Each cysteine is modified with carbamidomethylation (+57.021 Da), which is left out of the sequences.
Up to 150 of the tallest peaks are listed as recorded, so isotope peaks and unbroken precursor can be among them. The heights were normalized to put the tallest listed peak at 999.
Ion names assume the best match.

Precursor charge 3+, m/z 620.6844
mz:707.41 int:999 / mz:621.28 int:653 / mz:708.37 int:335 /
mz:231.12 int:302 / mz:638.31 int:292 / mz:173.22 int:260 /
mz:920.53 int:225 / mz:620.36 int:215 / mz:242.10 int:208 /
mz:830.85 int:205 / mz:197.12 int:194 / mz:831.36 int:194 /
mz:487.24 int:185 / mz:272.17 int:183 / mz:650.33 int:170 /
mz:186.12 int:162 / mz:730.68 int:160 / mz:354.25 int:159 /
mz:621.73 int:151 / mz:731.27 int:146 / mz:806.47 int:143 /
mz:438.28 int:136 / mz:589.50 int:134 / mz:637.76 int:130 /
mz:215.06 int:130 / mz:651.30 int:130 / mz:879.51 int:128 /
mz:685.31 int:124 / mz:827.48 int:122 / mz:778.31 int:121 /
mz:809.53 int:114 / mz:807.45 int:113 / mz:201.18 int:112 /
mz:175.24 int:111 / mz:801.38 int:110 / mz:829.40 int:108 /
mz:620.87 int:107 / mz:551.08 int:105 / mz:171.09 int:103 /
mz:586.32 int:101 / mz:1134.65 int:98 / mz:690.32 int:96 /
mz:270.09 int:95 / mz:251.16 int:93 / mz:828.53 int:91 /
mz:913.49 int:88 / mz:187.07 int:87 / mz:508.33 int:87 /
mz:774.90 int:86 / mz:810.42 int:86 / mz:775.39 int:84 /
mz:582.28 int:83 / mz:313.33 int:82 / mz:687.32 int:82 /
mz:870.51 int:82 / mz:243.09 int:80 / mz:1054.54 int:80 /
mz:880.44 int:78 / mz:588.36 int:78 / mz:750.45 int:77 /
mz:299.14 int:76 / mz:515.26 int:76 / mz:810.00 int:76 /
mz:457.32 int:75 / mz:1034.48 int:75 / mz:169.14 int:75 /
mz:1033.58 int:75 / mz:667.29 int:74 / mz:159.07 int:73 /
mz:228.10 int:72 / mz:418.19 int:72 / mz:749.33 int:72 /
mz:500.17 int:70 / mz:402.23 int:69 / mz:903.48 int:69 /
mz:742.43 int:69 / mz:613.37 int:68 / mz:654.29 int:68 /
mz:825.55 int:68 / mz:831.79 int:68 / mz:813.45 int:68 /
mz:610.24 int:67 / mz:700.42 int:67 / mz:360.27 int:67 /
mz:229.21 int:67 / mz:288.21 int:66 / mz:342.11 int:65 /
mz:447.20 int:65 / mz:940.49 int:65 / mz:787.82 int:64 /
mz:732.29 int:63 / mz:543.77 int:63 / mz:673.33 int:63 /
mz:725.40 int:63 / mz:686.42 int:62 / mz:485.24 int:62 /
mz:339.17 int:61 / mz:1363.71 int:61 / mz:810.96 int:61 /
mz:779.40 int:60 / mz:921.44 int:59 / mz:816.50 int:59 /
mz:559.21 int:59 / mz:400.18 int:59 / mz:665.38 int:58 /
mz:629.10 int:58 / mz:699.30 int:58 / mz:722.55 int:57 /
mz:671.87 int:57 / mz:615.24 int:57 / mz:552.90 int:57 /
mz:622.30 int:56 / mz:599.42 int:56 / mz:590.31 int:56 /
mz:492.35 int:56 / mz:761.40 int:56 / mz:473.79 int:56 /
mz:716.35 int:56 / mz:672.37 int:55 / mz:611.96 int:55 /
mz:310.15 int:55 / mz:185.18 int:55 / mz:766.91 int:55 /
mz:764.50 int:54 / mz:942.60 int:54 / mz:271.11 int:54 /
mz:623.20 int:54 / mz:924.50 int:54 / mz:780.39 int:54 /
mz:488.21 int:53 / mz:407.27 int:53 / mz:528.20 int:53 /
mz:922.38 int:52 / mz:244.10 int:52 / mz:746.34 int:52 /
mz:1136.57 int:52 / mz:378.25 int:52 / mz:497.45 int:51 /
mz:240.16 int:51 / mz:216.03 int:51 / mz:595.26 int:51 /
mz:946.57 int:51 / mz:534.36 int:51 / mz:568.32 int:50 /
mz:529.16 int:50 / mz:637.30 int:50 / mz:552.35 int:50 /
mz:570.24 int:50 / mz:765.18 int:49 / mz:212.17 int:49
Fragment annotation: 175.24 y1+; 272.17 y2+; 400.18 y3+; 487.24 y4+; 650.33 y5+; 707.41 y6+; 354.25 y6++; 806.47 y7+; 920.53 y8+; 1033.58 y9+; 1134.65 y10+; 774.90 y14++; 810.00 y15++; 242.10 b3+; 313.33 b4+; 613.37 b7+; 827.48 b9+; 940.49 b10+; 1054.54 b11+; 687.32 b14++; 690.32 y6-NH3+; 903.48 y8-NH3+; 508.33 y9-H2O++; 488.21 y4+ 13C; 708.37 y6+ 13C; 921.44 y8+ 13C
Top candidate: AAVAGKDLTLNVGYSKPR
Est. probability: 0.99
Lower-ranked matches: none
Modified residues: none
Elemental formula: C82H138N24O25
Monoisotopic mass: 1859.0265 Da
Mass error: +2.6 ppm
Intensity explained: 27%
Bond coverage: 13 of 17
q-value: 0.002
Taxon: Chlamydomonas reinhardtii
Precursor neutral mass: 1859.031 Da

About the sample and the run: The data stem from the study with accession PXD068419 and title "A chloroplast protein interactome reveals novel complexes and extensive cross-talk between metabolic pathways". This sample is of Chlamydomonas reinhardtii origin. Recorded for this sample: material: cells; genotype: expressing Venus-3xFLAG-tagged chloroplast protein; treatment: anti-FLAG affinity purification; medium: TP medium, air bubbling, 150 umol photons m-2 s-1 light; extract: FLAG pull-down eluate, in-gel tryptic digest. Cleaved with trypsin. The experiment used Orbitrap Fusion Lumos as its mass spectrometer. The fragment scans are low resolution (about ±0.5 m/z).